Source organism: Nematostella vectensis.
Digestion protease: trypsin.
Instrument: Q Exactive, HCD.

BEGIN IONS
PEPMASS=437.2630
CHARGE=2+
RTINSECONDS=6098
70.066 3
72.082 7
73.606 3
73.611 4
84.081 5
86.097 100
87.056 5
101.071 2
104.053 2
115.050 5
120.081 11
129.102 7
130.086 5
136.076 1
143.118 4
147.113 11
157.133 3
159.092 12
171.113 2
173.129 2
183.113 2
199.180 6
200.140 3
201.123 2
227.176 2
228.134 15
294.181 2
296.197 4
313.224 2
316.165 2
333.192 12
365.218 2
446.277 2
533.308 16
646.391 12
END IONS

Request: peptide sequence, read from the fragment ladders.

From precursor m/z 437.2630 and charge 2+, the neutral mass comes to 872.511 Da.

The y series goes from the C-terminus, and its starting value is water plus a proton (19.018):
y1 147.113: +128.095 = K
y2 333.192: +186.079 = W
y3 446.277: +113.085 = L/I
y4 533.308: +87.031 = S
y5 646.391: +113.083 = L/I
From the final y ion to the whole peptide (MH+): 227.13 = maybe A + R, or L/I + N, or Q + V; order not shown

We read the b series from the N-terminus, starting from a proton (1.007):
b ion 115.050: +114.043 = tentatively N, or G + G
b ion 228.134: +113.084 = L/I

These steps get as far as [114.043 Da]LLSLWK, leaving the gaps open. L is written for L/I.

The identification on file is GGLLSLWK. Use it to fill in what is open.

114.043 Da is GG, whose residues add up to 114.043.
Peptide mass: 872.512 Da (calculated).

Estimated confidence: 0.99
Fragment assignments:
147.113  y1
333.192  y2
446.277  y3
533.308  y4
646.391  y5
115.050  b2
228.134  b3
129.102  y1-H2O
130.086  y1-NH3
316.165  y2-NH3
87.056  a2
200.140  a3
143.118  GL-CO internal
171.113  GL internal
173.129  LS-CO internal
183.113  LS-H2O internal
199.180  LL-CO internal
201.123  LS internal
227.176  LL internal
84.081  immonium K-NH3
86.097  immonium L/I
159.092  immonium W